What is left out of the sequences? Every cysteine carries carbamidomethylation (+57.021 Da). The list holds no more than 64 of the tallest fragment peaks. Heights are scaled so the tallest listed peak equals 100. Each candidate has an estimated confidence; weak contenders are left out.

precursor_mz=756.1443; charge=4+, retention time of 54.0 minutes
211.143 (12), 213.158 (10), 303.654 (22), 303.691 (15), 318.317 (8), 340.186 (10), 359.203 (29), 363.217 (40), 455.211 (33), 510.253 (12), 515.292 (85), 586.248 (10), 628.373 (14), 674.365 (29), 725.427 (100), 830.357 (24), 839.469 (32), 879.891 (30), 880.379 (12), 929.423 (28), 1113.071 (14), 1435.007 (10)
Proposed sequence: IVPIEDMPYMADGRPADVVLNPLGVPSR
Est. probability: 0.60
Other contenders: none
Peaks accounted for: internal-PI = 211.143; b2+ = 213.158; internal-PIE = 340.186; y3+ = 359.203; y7++ = 363.217; internal-PIED = 455.211; y5+ = 515.292; internal-PIEDM = 586.248; y6+ = 628.373; y7+ = 725.427; y8+ = 839.469

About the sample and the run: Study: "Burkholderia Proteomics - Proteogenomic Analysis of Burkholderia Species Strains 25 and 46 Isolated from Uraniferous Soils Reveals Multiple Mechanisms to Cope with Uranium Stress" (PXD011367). organism=Burkholderia sp. H5.7(2011). Experimental condition: strain: SRS-46; genome: SAMN08567954; material: cells; treatment: untreated (no uranium); dose: 0 µM uranium; time: 1 day; medium: 4 M medium with 0.04% yeast extract. Protein digestion was performed with trypsin. Note that the instrument was Q Exactive.